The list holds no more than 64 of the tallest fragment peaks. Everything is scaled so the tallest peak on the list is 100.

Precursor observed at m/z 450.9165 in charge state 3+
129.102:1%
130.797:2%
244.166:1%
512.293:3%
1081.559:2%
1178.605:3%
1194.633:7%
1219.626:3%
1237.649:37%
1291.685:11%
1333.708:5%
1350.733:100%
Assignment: RPRPPGGSGGGSRL
Confidence: 0.60
Not ruled out: n/a
Peak annotations: 1194.633 y13 | 1219.626 b13 | 1350.733 precursor

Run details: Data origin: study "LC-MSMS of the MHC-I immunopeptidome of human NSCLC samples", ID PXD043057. Organism(s): Homo sapiens. Experimental condition: material: lung tumor tissue; clinical group: non-small cell lung carcinoma; extract: MHC class I immunoprecipitation (W6/32), eluted peptides. Protease digestion: not performed. MS used: orbitrap.